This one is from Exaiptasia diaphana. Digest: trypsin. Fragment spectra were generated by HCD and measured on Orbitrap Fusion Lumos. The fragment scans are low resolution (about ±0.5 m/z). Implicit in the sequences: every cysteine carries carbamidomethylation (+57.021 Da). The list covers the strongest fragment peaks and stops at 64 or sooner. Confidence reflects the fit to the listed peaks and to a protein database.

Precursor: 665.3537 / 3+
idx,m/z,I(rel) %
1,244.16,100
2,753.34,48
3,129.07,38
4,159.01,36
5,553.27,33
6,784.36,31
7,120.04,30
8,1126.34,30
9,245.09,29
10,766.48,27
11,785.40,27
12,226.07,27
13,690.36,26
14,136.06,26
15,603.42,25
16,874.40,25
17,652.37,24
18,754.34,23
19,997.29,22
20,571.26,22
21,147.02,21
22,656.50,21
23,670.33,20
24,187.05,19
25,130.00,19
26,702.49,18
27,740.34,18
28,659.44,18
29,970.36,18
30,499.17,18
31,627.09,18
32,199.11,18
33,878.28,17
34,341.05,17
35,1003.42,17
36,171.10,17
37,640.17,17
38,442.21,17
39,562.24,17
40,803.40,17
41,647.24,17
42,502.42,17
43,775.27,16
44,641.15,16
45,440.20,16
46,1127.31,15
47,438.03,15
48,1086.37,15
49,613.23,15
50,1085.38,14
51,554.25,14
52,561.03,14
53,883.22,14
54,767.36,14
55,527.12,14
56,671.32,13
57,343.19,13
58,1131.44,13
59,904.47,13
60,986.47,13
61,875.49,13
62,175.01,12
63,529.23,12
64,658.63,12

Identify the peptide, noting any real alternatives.
DAFEKDATIEALKSQLSK
Certainty: 99%

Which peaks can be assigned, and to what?
| m/z | ion |
|---|---|
| 120.04 | immonium F |
| 129.07 | y1-H2O |
| 147.02 | y1 |
| 159.01 | a2 |
| 187.05 | b2 |
| 502.42 | y9²⁺ |
| 561.03 | b10²⁺ |
| 562.24 | y5 |
| 659.44 | p-H2O³⁺ |
| 690.36 | y6 |
| 702.49 | y13²⁺ |
| 766.48 | y14²⁺ |
| 803.40 | y7 |
| 874.40 | y8 |
| 875.49 | y8 M+1 |
| 878.28 | b8 |
| 904.47 | y16²⁺ |
| 1003.42 | y9 |

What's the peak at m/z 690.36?
That peak, m/z 690.36, is y6: the last 6 residues (KSQLSK), charge 1+.